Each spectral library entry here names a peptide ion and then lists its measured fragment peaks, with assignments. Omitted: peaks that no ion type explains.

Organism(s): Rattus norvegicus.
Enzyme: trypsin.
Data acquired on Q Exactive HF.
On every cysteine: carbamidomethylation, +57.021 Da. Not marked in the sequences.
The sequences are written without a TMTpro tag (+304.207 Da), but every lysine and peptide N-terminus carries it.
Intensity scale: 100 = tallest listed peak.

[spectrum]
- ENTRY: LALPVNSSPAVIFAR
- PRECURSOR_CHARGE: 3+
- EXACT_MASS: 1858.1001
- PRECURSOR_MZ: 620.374
(120.081,7%) immonium F,(141.102,5%) internal PA-CO,(169.097,8%) internal PA,(169.133,11%) internal PV-CO
(175.119,6%) y1,(184.071,3%) internal NS-H2O,(197.128,9%) internal PV,(202.082,3%) internal NS
(246.156,2%) y2,(268.165,7%) internal PAV,(305.214,3%) intact tag,(311.171,9%) internal PVN
(376.198,2%) y3-NH3,(381.249,2%) internal ALPV,(390.303,2%) a1,(393.224,4%) y3
(418.298,12%) b1,(461.340,2%) a2,(489.335,45%) b2,(506.308,9%) y4
(574.424,7%) a3,(602.419,100%) b3,(605.376,10%) y5,(676.413,12%) y6
(699.472,7%) b4,(756.439,3%) y7-NH3,(770.545,3%) a5,(773.466,74%) y7
(798.540,14%) b5,(860.497,14%) y8,(912.582,2%) b6,(947.530,16%) y9
(981.602,2%) b7-H2O,(1043.562,3%) y10-H2O,(1044.548,5%) y10-NH3,(1061.573,29%) y10
(1143.617,2%) y11-NH3,(1160.641,5%) y11,(1257.696,2%) y12
Conf.: 0.99

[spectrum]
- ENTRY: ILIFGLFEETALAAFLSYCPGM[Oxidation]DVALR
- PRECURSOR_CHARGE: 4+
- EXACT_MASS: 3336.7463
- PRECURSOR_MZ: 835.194
(120.081,65%) immonium F,(136.076,16%) immonium Y,(175.119,7%) y1,(185.128,3%) internal AL
(219.113,3%) internal AF,(233.165,4%) internal IF-CO,(249.123,3%) internal FE-CO,(256.166,4%) internal ALA
(259.092,3%) internal EE,(261.160,3%) internal IF,(277.118,12%) internal FE,(290.150,5%) internal AAF
(318.181,3%) internal IFG,(357.213,2%) internal TALA,(359.240,5%) y3,(390.304,2%) a1
(406.161,5%) internal FEE,(418.299,12%) b1,(458.309,10%) y4,(531.383,23%) b2
(573.336,4%) y5,(644.467,47%) b3,(713.394,6%) y7-CH4SO,(777.393,8%) y7
(791.535,27%) b4,(810.447,52%) y8-CH4SO,(848.556,100%) b5,(874.445,77%) y8
(933.646,7%) a6,(961.641,78%) b6,(970.478,22%) y9-CH4SO,(1034.475,26%) y9
(1108.709,32%) b7,(1133.541,12%) y10-CH4SO,(1197.538,14%) y10,(1220.574,23%) y11-CH4SO
(1237.752,16%) b8,(1284.572,23%) y11,(1333.658,9%) y12-CH4SO,(1366.795,7%) b9
(1397.656,9%) y12,(1449.831,16%) b10-H2O,(1467.844,8%) b10,(1480.725,7%) y13-CH4SO
(1520.869,33%) b11-H2O,(1538.881,3%) b11,(1544.726,6%) y13,(1551.765,6%) y14-CH4SO
(1615.760,4%) y14,(1622.806,3%) y15-CH4SO,(1633.957,3%) b12-H2O,(1651.965,3%) b12
(1704.992,5%) b13-H2O,(1722.999,2%) b13
Conf.: 0.99

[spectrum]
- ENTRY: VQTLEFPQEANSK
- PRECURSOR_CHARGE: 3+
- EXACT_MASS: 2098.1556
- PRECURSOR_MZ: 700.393
(120.081,35%) immonium F,(198.124,6%) internal PQ-CO,(226.119,29%) internal PQ,(243.134,2%) internal LE
(245.128,1%) internal FP,(258.108,3%) internal QE,(305.214,7%) intact tag,(329.146,2%) internal QEA
(355.161,21%) internal PQE,(373.187,2%) internal FPQ,(376.288,4%) a1,(404.283,18%) b1
(426.198,6%) internal PQEA,(451.320,19%) y1,(502.230,3%) internal EFPQ,(520.341,2%) y2-H2O
(532.341,19%) b2,(538.352,24%) y2,(540.241,2%) internal PQEAN,(605.394,2%) a3
(615.379,17%) b3-H2O,(633.389,41%) b3,(635.367,7%) y3-NH3,(652.395,29%) y3
(706.405,6%) y4-NH3,(718.478,6%) a4,(723.432,26%) y4,(728.462,11%) b4-H2O
(746.473,29%) b4,(834.464,4%) y5-H2O,(847.520,9%) a5,(852.474,19%) y5
(857.505,2%) b5-H2O,(875.515,100%) b5,(962.521,4%) y6-H2O,(963.508,6%) y6-NH3
(980.533,5%) y6,(994.589,12%) a6,(1004.573,3%) b6-H2O,(1022.584,42%) b6
(1060.562,11%) y7-NH3,(1077.586,25%) y7,(1224.654,2%) y8
Conf.: 0.99

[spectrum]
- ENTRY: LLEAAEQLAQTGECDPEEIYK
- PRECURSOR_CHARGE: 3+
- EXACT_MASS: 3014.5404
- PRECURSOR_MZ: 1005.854
(187.071,5%) internal GE,(199.108,5%) internal PE-CO,(200.103,4%) internal AQ,(201.087,9%) internal EA
(212.103,4%) internal QT-H2O,(213.087,5%) internal DP,(227.103,11%) internal PE,(230.113,4%) internal QT
(240.098,8%) internal EQ-H2O,(258.109,9%) internal EQ,(272.124,4%) internal EAA,(276.065,7%) internal CD
(288.119,4%) internal TGE,(305.214,7%) intact tag,(329.145,4%) internal AEQ,(356.145,21%) internal PEE
(390.304,4%) a1,(418.298,21%) b1,(451.320,47%) y1,(469.229,7%) internal PEEI
(471.171,5%) internal DPEE,(531.383,15%) b2,(614.383,95%) y2,(660.425,47%) b3
(727.467,39%) y3,(731.462,85%) b4,(784.489,3%) b5-H2O,(802.499,100%) b5
(838.500,5%) y4-H2O,(856.510,23%) y4,(903.546,6%) a6,(931.542,83%) b6
(985.554,8%) y5,(1031.606,8%) a7,(1041.591,6%) b7-H2O,(1059.601,84%) b7
(1064.594,7%) y6-H2O,(1082.606,91%) y6,(1144.691,4%) a8,(1154.670,5%) b8-H2O
(1172.686,58%) b8,(1197.631,15%) y7,(1243.723,35%) b9,(1357.662,13%) y8
(1371.781,12%) b10,(1472.828,8%) b11,(1543.728,12%) y10,(1644.774,8%) y11
Conf.: 0.99